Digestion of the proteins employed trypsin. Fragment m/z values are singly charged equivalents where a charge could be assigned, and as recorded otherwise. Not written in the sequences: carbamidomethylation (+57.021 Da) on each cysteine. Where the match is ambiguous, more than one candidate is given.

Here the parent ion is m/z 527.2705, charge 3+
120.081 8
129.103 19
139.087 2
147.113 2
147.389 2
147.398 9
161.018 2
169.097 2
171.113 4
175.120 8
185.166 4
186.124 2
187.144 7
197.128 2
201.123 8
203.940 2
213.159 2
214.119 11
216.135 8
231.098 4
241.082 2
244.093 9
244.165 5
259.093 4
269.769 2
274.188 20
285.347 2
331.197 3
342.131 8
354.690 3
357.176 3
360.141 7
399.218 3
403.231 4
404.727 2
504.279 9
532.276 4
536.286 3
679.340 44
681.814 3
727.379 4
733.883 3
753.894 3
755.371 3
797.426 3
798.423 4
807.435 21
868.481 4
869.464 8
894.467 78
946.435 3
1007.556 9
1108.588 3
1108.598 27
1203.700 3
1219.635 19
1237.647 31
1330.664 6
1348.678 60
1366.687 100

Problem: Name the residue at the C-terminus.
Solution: R, that is, arginine.

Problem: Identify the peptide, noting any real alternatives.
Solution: GGVEETISKFEEVR
Assignment confidence: 99%

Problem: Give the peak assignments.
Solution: F immonium 120.081, y(1) 175.120, a(3) 186.124, internal-IS 201.123, b(3) 214.119, internal-SK 216.135, internal-ET 231.098, internal-EE-H2O 241.082, internal-EE 259.093, y(2) 274.188, internal-EET-H2O 342.131, internal-EET 360.141, y(3) 403.231, y(8)^2 504.279, y(4) 532.276, y(5) 679.340, b(8)-H2O 755.371, y(6) 807.435, y(7) 894.467, y(8) 1007.556, y(9) 1108.598, y(10)-H2O 1219.635, y(10) 1237.647, y(11)-H2O 1348.678, y(11) 1366.687